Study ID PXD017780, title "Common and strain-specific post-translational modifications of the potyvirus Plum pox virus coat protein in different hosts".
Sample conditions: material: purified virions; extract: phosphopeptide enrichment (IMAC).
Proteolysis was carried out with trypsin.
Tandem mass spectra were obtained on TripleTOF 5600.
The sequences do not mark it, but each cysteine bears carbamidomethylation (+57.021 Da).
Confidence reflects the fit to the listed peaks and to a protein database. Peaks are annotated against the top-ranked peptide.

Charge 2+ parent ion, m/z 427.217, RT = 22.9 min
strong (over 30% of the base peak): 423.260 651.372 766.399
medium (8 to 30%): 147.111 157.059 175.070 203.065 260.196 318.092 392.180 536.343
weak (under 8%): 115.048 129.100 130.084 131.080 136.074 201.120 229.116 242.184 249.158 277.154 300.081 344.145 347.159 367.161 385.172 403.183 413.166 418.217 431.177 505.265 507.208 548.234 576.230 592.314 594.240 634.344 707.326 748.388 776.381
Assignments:
147.111 → y(1)
260.196 → y(2)
423.260 → y(3)
536.343 → y(4)
651.372 → y(5)
766.399 → y(6)
203.065 → b(2)
318.092 → b(3)
431.177 → b(4)
594.240 → b(5)
707.326 → b(6)
130.084 → y(1)-NH3
242.184 → y(2)-H2O
634.344 → y(5)-NH3
748.388 → y(6)-H2O
300.081 → b(3)-H2O
413.166 → b(4)-H2O
576.230 → b(5)-H2O
175.070 → a(2)
403.183 → a(4)
418.217 → prec-H2O++
229.116 → int(DI)
249.158 → int(IY-CO)
277.154 → int(IY)
344.145 → int(DDI)
392.180 → int(DIY)
505.265 → int(DIYL)
507.208 → int(DDIY)
136.074 → immonium Y
Candidate sequences:
#1 SDDIYLK (0.99)
Modified residues: none
Formula: C38H60N8O14
Theoretical neutral mass: 852.4229 Da
Intensity explained: 88%
Bond coverage: 6 of 6
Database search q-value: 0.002
Neutral mass: 852.419 Da
Stretches of unproven order: none